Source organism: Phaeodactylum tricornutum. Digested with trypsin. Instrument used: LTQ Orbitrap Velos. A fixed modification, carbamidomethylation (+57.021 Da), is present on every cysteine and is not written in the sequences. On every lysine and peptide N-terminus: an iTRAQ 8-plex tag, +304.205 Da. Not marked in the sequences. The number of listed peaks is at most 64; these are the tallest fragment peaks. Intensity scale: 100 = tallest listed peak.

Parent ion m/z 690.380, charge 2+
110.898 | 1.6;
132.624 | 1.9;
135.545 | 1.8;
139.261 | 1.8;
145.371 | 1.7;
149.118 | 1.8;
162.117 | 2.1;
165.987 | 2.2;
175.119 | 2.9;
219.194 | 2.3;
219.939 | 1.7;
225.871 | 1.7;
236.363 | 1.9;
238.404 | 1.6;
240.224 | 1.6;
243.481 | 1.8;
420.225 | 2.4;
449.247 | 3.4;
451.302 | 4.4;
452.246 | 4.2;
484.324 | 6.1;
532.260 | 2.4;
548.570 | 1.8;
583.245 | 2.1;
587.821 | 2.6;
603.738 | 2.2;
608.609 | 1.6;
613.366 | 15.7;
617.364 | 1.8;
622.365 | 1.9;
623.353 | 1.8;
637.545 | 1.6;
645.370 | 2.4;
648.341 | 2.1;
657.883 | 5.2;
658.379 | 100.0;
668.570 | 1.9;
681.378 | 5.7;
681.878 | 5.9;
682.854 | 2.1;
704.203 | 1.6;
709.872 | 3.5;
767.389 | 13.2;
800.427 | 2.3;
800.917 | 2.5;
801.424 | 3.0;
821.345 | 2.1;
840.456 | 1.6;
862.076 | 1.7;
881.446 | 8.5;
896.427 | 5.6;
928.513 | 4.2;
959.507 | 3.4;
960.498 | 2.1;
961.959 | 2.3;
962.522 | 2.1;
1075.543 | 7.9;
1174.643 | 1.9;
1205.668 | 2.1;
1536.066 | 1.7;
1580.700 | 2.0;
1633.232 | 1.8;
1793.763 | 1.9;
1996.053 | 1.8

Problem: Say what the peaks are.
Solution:
prec-CH4SO^2	658.379
y5	613.366
b4	767.389
y4	484.324
prec-H2O^2 isotope	681.878
prec-H2O^2	681.378
b5	896.427
b1	452.246
y8	928.513
y1	175.119

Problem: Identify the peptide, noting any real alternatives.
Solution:
1) M(ox)SLDEPVLR | 0.95